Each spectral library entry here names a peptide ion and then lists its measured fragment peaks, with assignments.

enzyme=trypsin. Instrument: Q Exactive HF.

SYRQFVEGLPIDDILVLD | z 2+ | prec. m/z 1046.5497
120.081:21 "immonium F"|127.039:14|136.076:10 "immonium Y"|
138.055:12|168.064:8|183.149:22|
185.164:18|186.693:5|187.058:6|
195.348:5|201.123:12|204.086:8|
211.143:13|213.159:14|218.258:9|
247.129:9 "y2+"|251.213:5|326.171:21 "int(PID)"|
342.205:5|344.144:8 "int(IDD)"|407.202:7 "b3+"|
441.197:100 "int(PIDD)"|526.289:16|554.281:14 "int(PIDDI)"|
667.364:9 "int(PIDDIL)"|753.404:8 "a6+"|781.395:10 "b6+"|
910.437:18 "b7+"|967.462:17 "b8+"|976.699:7|
992.738:23|1010.745:10|1052.541:27|
1080.549:68 "b9+"|1405.734:6 "b12+"|1406.704:8|
1520.735:29 "b13+"|1521.715:22|1522.698:7|
1633.805:8 "b14+"
ID confidence: 0.99

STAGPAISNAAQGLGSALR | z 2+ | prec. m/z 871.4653
120.081:24|129.102:36|136.076:27|
141.102:27|155.081:27|157.133:29|
167.080:15|169.096:49|171.076:17 "b2-H2O+"|
175.118:36 "y1+"|177.718:12|181.745:12|
186.123:14|216.195:41|224.103:12|
226.118:60 "int(AGP)"|234.386:13|269.160:18|
273.116:12 "int(SNA)"|297.155:31 "int(AGPA)"|311.208:21|
338.182:16|414.112:12|503.291:28 "y5+"|
512.640:13|553.297:13|673.401:29 "y7+"|
674.393:16|801.458:19 "y8+"|873.502:26|
943.536:26 "y10+"|972.508:24|1057.561:27 "y11+"|
1127.585:16 "y12-NH3+"|1144.598:100 "y12+"|1145.616:70|
1257.676:25 "y13+"|1482.802:19 "y16+"
ID confidence: 0.99